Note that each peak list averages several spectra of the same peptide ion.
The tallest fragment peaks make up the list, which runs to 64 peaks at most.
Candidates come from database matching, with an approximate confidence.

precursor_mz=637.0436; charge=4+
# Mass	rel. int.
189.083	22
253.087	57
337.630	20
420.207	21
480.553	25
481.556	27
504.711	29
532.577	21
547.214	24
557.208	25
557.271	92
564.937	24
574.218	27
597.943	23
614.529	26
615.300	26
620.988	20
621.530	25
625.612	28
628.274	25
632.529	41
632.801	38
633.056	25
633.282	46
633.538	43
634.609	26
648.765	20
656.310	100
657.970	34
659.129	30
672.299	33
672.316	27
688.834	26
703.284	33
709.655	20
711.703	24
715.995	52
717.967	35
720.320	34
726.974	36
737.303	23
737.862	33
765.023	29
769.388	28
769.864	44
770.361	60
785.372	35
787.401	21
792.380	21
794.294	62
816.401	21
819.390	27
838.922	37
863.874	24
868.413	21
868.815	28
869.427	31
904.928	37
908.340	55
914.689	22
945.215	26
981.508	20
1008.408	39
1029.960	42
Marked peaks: y4 (420.207); y5 (557.271); y6 (672.299); y7 (785.372); y12^2 (720.320); y12^3 (480.553); y13^2 (769.864); y14^2 (819.390); y16^2 (904.928); y17^3 (657.970); y18^2 (1029.960); y19^3 (715.995); y20^3 (765.023); b2 (253.087); b5 (574.218); b7 (794.294); b8 (908.340); y8-CH4SO (868.413); y9-CH4SO (981.508); y13-CH4SO^2 (737.862); y14-CH4SO^2 (787.401); prec-H2O^4 (632.529); y13^2+i (770.361)
Peptide matches:
1. DHFSSYGNVVEHQIM(ox)LDHSTGR, 0.99
Molecular formula: C108H161N33O37S | Matched intensity: 43% | Cleavages seen: 13 of 21 | Order not fixed by the main ion series: D1-H2, E11-M15, S19-R22

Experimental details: organism=Zea mays. Fragmentation: CID.